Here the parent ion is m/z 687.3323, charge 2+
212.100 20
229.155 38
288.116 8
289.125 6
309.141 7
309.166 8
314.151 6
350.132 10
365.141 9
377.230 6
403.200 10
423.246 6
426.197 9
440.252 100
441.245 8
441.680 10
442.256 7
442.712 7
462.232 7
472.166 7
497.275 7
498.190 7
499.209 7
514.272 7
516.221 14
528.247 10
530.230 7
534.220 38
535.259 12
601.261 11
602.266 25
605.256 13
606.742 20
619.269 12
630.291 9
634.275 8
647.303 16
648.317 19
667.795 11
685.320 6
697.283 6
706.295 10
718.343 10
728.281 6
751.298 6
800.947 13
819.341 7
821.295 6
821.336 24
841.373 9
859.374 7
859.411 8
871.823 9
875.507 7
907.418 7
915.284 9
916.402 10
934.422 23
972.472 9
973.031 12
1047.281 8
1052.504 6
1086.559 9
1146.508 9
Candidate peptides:
- TDAPSFSDIPNPI, probability 99%
Modifications: none | Monoisotopic mass: 1372.6511 Da | Error: -0.7 ppm | Intensity explained: 41% | Bond coverage: 6 of 12 | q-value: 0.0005 | Organism: Bos taurus | Precursor neutral mass: 1372.650 Da
Explained peaks: [(229.155, "y(2)"), (440.252, "y(4)"), (1086.559, "y(10)"), (288.116, "b(3)"), (619.269, "b(6)"), (706.295, "b(7)"), (821.336, "b(8)"), (934.422, "b(9)"), (972.472, "y(9)-NH3"), (601.261, "b(6)-H2O"), (916.402, "b(9)-H2O"), (403.200, "internal APSF"), (534.220, "internal PSFSD"), (647.303, "internal PSFSDI")]

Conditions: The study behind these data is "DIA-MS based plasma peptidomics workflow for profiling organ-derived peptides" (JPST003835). The sample under study is from Mus musculus. Sample conditions: material: plasma; extract: endogenous peptide extract. Prep note: protease digestion skipped. What were the spectra measured on? timsTOF HT.